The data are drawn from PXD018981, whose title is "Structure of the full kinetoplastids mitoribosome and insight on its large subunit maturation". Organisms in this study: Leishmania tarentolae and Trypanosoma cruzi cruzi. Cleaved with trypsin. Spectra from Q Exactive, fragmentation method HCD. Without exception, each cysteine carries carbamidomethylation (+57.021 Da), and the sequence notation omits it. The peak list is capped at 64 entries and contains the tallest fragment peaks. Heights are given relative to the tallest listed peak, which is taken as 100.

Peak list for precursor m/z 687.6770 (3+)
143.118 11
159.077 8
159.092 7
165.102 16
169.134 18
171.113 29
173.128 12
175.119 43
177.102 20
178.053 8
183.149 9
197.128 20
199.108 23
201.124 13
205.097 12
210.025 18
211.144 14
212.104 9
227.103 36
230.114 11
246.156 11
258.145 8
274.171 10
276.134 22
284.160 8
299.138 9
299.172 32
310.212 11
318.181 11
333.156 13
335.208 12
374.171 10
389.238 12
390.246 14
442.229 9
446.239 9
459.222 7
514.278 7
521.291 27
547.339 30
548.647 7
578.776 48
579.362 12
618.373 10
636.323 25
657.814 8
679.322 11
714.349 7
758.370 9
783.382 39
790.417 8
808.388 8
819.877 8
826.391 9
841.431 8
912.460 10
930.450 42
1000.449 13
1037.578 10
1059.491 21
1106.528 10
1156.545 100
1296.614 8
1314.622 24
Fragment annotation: 143.118 is a2; 159.077 is int GT; 171.113 is b2; 173.128 is int SL-CO; 175.119 is y1; 177.102 is int GF-CO; 199.108 is int TP; 201.124 is int SL; 205.097 is int GF; 212.104 is int QT-H2O; 227.103 is int PE; 230.114 is int QT; 258.145 is int SLG; 276.134 is int FQ; 318.181 is b3; 333.156 is int GFQ; 374.171 is int PEF; 390.246 is y3; 446.239 is b4; 521.291 is y4; 578.776 is y9++; 657.814 is y11++; 714.349 is y12++; 783.382 is y6; 808.388 is y14++; 930.450 is y7; 1059.491 is y8; 1156.545 is y9; 1296.614 is y11-H2O; 1314.622 is y11
Peptide: IGFQTSLGTPEFFDMSKR, probability 0.99
Modifications: none
Chemical formula: C93H141N23O28S
Monoisotopic mass: 2060.0037 Da
Matched intensity: 61%
Backbone bonds with an ion: 12 of 17
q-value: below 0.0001
Source protein: Chromosome passenger complex (CPC) protein INCENP N terminal (LtaPh_3539500, A0A640KUY9)
Position in protein: 237-254
Organism: Leishmania tarentolae
Precursor neutral mass: 2060.009 Da
Residues the ladder does not order: I1-G2, T5-S6, G8-T9, F13-D14, S16-K17